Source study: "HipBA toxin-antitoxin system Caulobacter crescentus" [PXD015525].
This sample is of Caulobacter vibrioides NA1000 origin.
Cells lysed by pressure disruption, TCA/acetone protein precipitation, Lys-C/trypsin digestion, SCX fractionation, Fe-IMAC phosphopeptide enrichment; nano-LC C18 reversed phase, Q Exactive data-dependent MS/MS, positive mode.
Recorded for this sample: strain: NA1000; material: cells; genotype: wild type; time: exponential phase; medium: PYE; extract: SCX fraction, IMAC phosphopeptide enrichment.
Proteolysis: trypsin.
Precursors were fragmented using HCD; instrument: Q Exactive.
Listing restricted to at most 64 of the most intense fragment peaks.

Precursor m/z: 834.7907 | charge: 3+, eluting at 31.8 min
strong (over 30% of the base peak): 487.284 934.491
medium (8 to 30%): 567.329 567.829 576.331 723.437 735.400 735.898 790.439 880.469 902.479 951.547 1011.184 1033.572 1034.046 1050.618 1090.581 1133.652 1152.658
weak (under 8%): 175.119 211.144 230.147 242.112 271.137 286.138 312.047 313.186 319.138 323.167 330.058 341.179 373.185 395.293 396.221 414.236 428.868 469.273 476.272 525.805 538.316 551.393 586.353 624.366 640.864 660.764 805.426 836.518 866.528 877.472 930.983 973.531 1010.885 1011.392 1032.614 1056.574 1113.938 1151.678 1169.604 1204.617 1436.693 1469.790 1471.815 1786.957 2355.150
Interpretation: [Formyl]-GVTKPIVLDVTFNGVGSGFVPGSVK (moderate, 80%)
Precursor neutral mass: 2501.350 Da
Fragment assignments: 211.144 int. PI; 230.147 int. TK; 242.112 int. PGS; 271.137 int. NGV; 286.138 b3; 319.138 int. FNG; 341.179 int. VPGS; 396.221 b4-H2O; 414.236 b4; 469.273 y5-H2O; 476.272 b9²⁺; 487.284 y5; 525.805 b10²⁺; 538.316 int. PIVLD; 567.329 b11-H2O²⁺; 567.829 b11-NH3²⁺; 576.331 b11²⁺; 586.353 y6; 624.366 b6; 640.864 b12-H2O²⁺; 723.437 b7; 735.400 b14²⁺; 735.898 b14²⁺ iso1; 790.439 y8; 836.518 b8; 877.472 y9; 930.983 y19-H2O²⁺; 934.491 y10; 951.547 b9; 1032.614 b10-H2O; 1033.572 y11; 1050.618 b10; 1090.581 y12; 1133.652 b11-H2O; 1169.604 b24-H2O²⁺; 1204.617 y13; 1469.790 b14